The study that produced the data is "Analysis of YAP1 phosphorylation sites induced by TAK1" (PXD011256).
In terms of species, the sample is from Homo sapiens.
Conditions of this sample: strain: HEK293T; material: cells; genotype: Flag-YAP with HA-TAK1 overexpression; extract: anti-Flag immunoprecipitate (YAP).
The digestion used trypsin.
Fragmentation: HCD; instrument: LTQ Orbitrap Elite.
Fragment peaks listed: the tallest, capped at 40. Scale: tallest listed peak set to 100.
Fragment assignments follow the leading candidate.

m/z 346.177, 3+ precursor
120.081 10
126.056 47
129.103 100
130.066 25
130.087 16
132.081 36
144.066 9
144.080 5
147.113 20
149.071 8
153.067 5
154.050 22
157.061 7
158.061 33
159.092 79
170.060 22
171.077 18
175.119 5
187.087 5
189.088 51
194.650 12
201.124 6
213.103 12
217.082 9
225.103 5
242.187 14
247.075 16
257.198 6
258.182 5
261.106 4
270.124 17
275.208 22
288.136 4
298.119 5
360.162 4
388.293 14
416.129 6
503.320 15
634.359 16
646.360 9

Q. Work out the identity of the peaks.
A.
147.113 y(1)
275.208 y(2)
388.293 y(3)
194.650 y(3)^2
503.320 y(4)
634.359 y(5)
217.082 b(2)
129.103 y(1)-18
130.087 y(1)-17
257.198 y(2)-18
258.182 y(2)-17
189.088 a(2)
360.162 int. MDL
159.092 imm W

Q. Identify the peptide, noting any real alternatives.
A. {"SEWMDLKK": "confident"}

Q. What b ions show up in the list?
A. b2.

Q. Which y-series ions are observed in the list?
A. y1, y2, y3, y4 and y5.

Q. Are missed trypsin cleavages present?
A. Cleavage was missed after K7, for a total of 1.

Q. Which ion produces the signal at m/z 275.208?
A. m/z 275.208, ion y(2), the last 2 residues (KK), charge 1+.